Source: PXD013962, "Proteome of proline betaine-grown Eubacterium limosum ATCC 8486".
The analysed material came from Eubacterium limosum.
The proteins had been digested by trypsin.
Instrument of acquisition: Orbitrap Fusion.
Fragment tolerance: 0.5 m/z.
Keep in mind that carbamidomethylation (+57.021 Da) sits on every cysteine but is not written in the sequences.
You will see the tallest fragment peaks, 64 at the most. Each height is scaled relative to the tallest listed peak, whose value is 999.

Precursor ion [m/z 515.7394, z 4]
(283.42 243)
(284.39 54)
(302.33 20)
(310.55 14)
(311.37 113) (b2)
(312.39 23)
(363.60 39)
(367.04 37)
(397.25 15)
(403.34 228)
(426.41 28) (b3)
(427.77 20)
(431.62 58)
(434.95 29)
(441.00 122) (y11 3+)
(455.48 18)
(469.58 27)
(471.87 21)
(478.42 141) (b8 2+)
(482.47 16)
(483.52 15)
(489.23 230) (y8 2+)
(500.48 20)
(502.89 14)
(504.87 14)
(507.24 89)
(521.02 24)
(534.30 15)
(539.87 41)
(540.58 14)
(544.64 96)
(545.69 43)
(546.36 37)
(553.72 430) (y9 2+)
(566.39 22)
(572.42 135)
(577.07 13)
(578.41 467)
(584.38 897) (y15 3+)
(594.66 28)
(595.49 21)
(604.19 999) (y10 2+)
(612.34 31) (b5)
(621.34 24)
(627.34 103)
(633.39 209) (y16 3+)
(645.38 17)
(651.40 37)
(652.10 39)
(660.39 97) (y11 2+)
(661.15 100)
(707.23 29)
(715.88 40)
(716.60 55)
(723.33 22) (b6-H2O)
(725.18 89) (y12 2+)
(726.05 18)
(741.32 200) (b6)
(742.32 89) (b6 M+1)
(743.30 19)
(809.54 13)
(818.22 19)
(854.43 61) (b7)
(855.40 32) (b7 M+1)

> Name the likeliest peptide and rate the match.
YFDGEELTEDEIHHGIR - almost certain

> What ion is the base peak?
That peak, m/z 604.19, is y10 2+: the last 10 residues (TEDEIHHGIR), charge 2+.